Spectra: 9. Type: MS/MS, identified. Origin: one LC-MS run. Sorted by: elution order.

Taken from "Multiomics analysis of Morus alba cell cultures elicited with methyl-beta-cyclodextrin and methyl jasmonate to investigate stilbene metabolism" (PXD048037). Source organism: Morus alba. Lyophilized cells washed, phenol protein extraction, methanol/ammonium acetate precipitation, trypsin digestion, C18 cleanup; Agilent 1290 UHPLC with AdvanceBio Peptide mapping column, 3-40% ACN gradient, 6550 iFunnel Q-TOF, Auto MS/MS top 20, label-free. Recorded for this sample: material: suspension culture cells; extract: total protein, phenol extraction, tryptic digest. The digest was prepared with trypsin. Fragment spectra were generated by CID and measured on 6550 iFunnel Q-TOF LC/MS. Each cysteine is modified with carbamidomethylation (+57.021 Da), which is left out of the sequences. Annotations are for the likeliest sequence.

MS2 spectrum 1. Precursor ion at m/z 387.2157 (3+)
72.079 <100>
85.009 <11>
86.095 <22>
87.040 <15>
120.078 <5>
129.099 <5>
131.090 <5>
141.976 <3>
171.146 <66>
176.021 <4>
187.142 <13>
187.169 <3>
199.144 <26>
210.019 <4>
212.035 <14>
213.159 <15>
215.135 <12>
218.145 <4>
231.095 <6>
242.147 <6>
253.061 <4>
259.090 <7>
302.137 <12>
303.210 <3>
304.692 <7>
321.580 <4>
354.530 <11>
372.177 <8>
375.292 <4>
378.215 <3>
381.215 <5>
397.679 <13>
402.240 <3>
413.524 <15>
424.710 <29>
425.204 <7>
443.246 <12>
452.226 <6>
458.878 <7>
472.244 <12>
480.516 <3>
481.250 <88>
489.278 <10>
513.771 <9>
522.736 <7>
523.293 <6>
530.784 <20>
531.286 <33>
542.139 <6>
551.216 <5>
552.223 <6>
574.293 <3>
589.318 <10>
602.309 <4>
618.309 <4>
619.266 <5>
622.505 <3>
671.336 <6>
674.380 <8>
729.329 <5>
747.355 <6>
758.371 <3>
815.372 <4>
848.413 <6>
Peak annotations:
303.210	y2
489.278	y4
618.309	y5
747.355	y6
848.413	y7
424.710	y7^2+
481.250	y8^2+
530.784	y9^2+
199.144	b2
472.244	y4-NH3
171.146	a2
381.215	prec-H2O^3+
213.159	VI internal
231.095	TE internal
259.090	EE internal
443.246	VITE internal
72.079	Imm-V
86.095	Imm-L/I
Candidate: VVITEEGERK
Probability correct: 0.99

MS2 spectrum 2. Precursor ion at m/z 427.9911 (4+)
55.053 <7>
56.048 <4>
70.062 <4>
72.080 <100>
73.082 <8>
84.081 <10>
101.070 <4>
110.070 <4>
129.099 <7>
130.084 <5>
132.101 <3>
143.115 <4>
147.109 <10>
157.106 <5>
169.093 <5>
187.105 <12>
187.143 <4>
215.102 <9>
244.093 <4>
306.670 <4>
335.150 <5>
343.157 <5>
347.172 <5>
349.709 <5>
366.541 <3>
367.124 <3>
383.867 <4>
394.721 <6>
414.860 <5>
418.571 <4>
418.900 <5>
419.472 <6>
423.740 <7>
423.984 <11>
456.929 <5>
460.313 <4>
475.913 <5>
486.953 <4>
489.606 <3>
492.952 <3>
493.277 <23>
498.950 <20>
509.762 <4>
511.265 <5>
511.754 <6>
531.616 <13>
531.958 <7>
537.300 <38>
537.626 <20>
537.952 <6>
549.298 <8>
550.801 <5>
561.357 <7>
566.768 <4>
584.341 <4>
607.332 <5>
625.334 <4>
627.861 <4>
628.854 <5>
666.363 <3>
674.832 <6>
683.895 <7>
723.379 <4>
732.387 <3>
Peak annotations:
460.313	y4
561.357	y5
349.709	y6^2+
549.298	y11^2+
366.541	y11^3+
418.571	y12^3+
683.895	y13^2+
498.950	y14^3+
537.300	y15^3+
215.102	b2
343.157	b3
732.387	b14^2+
130.084	y1-NH3
723.379	b14-H2O^2+
187.105	a2
423.740	prec-NH3^4+
244.093	DQ internal
70.062	Imm-P
72.080	Imm-V
84.081	Imm-K-NH3
101.070	Imm-Q
110.070	Imm-H
73.082	Imm-V iso1
Candidate: VDQLRPGTSGHTLTVK
Probability correct: 0.99

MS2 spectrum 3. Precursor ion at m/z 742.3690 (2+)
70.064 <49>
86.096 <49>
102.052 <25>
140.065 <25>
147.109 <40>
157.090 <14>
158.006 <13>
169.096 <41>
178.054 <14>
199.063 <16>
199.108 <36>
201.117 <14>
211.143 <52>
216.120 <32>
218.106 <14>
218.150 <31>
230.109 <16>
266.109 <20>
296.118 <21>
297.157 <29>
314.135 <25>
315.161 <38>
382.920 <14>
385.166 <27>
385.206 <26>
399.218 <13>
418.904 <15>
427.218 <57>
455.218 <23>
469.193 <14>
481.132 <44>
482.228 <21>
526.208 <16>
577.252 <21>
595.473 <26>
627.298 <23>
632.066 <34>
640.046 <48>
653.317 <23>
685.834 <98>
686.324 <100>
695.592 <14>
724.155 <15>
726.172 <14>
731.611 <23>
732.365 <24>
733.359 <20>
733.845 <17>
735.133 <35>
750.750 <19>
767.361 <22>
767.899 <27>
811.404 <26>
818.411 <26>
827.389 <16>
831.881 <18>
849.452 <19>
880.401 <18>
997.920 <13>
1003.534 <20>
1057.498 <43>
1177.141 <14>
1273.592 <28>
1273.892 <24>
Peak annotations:
218.150	y2
1057.498	y10
1273.592	y12
685.834	y13^2+
211.143	b2
427.218	b4
733.359	prec-H2O^2+
733.845	prec-NH3^2+
314.135	PTD internal
70.064	Imm-P
86.096	Imm-L/I
Candidate: IPTDPAAVEENEAK
Probability correct: 0.90

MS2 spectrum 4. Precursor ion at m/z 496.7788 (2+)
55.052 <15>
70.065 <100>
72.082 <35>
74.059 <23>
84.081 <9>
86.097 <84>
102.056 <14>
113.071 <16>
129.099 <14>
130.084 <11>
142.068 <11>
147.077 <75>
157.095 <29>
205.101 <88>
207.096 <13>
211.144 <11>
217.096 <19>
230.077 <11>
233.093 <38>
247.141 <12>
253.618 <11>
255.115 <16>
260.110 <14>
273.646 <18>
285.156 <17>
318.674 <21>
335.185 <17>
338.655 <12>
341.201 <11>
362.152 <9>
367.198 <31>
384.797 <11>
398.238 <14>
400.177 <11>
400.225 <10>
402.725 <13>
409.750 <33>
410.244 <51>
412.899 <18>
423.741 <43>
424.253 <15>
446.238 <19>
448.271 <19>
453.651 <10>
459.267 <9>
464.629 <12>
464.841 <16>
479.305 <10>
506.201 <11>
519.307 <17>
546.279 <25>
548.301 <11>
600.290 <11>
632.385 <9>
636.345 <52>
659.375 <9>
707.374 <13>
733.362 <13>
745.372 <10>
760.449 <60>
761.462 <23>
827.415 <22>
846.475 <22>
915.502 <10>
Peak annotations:
448.271	y4
519.307	y5
760.449	y8
233.093	b2
74.059	a1
205.101	a2
84.081	Imm-K-NH3
86.097	Imm-L/I
Candidate: TMGALALTSK
Probability correct: 0.90

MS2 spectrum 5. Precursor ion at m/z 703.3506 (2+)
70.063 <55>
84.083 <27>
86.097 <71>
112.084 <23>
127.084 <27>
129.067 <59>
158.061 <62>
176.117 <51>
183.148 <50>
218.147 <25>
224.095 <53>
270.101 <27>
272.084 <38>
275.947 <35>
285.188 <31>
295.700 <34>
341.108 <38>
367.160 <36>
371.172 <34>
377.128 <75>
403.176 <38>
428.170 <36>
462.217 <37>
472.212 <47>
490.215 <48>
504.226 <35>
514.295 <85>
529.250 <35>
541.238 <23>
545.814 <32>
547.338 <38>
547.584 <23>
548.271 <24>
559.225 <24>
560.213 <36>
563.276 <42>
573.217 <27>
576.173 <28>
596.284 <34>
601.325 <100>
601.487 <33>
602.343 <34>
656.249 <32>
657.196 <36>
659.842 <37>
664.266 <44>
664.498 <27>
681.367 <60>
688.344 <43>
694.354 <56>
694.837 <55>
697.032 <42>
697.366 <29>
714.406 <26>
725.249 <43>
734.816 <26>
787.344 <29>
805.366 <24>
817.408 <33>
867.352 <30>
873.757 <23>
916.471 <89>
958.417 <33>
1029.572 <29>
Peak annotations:
514.295	y4
601.325	y5
714.406	y6
916.471	y8
1029.572	y9
377.128	b4
490.215	b5
805.366	b8
272.084	b3-H2O
472.212	b5-H2O
559.225	b6-H2O
787.344	b8-H2O
462.217	a5
694.837	prec-NH3^2+
70.063	Imm-P
86.097	Imm-L/I
Candidate: SSDSLSDLSPLER
Probability correct: 0.90

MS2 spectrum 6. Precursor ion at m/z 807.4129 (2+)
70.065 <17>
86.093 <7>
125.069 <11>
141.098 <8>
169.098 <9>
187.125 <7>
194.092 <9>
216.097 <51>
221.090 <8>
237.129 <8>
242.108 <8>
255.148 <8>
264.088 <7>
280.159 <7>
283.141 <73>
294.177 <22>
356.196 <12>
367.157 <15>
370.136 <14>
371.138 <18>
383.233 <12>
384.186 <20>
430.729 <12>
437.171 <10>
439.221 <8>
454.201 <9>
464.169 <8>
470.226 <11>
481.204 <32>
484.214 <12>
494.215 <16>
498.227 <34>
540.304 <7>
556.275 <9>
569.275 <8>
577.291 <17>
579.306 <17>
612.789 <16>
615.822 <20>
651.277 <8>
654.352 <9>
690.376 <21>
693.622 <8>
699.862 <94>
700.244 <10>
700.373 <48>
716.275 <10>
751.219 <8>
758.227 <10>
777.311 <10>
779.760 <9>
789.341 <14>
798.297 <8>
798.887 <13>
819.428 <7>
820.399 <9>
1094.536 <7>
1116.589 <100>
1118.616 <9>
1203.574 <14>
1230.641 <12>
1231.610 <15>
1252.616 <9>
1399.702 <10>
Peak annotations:
294.177	y2
577.291	y5
690.376	y6
819.428	y7
1116.589	y10
1230.641	y11
615.822	y11^2+
699.862	y13^2+
216.097	b2
384.186	b4
498.227	b5
1094.536	b11
367.157	b4-NH3
481.204	b5-NH3
798.887	prec-NH3^2+
70.065	Imm-P
86.093	Imm-L/I
Candidate: TNPANPSIELGPEFK
Probability correct: 0.99

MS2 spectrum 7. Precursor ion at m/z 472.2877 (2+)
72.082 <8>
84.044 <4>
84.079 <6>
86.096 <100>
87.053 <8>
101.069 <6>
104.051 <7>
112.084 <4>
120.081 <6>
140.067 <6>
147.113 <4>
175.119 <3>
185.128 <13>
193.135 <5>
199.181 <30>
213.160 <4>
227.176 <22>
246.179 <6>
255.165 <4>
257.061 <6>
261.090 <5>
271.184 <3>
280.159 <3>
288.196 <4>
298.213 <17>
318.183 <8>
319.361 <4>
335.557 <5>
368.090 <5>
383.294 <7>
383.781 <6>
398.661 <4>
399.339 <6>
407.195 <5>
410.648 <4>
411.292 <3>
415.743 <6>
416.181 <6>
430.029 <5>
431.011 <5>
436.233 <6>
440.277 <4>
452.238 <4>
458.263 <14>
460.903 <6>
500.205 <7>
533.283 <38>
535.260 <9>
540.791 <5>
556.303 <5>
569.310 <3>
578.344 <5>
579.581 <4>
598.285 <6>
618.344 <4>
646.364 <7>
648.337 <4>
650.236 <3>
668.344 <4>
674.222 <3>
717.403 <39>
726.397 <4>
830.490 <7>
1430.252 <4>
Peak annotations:
175.119	y1
436.233	y3
533.283	y4
646.364	y5
717.403	y6
830.490	y7
415.743	y7^2+
227.176	b2
298.213	b3
411.292	b4
199.181	a2
185.128	LA internal
86.096	Imm-L/I
120.081	Imm-F
Candidate: LLAIPNFR
Probability correct: 0.99

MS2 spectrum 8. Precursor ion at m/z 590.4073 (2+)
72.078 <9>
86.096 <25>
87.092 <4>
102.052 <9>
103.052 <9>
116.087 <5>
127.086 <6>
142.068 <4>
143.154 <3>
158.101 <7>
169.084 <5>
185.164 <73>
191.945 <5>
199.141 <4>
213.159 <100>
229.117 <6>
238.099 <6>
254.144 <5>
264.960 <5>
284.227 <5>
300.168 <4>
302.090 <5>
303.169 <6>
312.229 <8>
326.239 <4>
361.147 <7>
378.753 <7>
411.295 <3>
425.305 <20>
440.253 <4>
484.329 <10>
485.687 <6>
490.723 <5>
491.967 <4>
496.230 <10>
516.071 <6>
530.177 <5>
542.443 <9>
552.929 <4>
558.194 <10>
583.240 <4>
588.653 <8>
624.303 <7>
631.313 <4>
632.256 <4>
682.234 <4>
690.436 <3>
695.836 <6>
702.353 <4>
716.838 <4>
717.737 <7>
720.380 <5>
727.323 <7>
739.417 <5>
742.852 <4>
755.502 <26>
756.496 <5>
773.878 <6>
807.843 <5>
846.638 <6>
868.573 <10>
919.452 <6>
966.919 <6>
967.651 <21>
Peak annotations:
755.502	y7
868.573	y8
967.651	y9
484.329	y9^2+
213.159	b2
312.229	b3
425.305	b4
185.164	a2
411.295	IALI internal
72.078	Imm-V
86.096	Imm-L/I
Candidate: IVVLPTIALIK
Probability correct: 0.85

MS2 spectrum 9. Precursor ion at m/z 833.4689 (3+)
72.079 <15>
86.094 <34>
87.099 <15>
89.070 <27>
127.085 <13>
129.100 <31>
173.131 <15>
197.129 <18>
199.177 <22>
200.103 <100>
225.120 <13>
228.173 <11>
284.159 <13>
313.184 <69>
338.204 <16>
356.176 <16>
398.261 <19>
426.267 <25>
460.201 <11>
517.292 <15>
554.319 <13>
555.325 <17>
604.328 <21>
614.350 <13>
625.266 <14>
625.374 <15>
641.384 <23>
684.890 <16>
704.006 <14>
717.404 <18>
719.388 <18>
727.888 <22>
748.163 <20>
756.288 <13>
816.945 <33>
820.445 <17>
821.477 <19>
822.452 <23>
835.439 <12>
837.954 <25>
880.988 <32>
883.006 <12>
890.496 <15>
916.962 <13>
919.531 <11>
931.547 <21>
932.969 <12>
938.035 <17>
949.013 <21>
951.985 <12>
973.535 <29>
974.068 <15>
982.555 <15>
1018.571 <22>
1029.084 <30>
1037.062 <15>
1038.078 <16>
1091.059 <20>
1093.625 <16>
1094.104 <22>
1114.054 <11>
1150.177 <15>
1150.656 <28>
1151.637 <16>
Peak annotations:
517.292	y5
604.328	y6
717.404	y7
931.547	y9
1018.571	y10
880.988	y17^2+
1037.062	y20^2+
1093.625	y21^2+
1150.177	y22^2+
200.103	b2
313.184	b3
426.267	b4
554.319	b5
625.374	b6
129.100	y1-H2O
883.006	b17-NH3^2+
982.555	b19-H2O^2+
86.094	Imm-L/I
Candidate: AQLLQALSDGKLELSTLLSALGEK
Probability correct: 0.90